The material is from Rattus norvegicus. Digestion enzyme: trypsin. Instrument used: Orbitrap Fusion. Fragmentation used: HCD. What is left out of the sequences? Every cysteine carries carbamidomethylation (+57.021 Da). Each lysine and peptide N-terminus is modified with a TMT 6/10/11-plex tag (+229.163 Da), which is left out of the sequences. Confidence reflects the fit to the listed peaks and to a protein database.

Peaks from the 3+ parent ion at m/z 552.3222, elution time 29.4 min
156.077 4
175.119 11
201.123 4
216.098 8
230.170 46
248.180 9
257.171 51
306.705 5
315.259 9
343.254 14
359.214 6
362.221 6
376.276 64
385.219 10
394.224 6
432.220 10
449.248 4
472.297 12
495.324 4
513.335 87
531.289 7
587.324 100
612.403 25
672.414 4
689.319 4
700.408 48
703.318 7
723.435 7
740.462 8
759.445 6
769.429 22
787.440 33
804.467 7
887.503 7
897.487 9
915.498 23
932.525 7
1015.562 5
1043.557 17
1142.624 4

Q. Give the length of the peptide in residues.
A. A total of 10 residues.

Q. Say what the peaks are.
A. 201.123 is int. LS, 216.098 is int. SQ, 230.170 is whole tag, 257.171 is y2++, 306.705 is y3++, 315.259 is a1, 343.254 is b1, 362.221 is y4-NH3++, 376.276 is y1, 472.297 is b2, 495.324 is y2-H2O, 513.335 is y2, 587.324 is b3, 612.403 is y3, 672.414 is a4, 700.408 is b4, 723.435 is y4-NH3, 740.462 is y4, 759.445 is a5, 769.429 is b5-H2O, 787.440 is b5, 887.503 is a6, 897.487 is b6-H2O, 915.498 is b6, 1015.562 is a7, 1043.557 is b7, 1142.624 is b8

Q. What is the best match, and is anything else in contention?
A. IEDLSQQVHK [99%]

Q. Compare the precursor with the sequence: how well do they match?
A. m/z (calc) = 552.3225; error = -0.5 ppm.

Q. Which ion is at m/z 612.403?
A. The ion at m/z 612.403 is y3, corresponding to the last 3 residues (VHK), charge 1+.

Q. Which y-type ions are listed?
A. y1, y2, y3 and y4.

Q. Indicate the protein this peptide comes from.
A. NAC alpha domain containing (Nacad, A0ABK0L8A8), residues 1578 to 1587 (not unique: other genes encoding it, 1).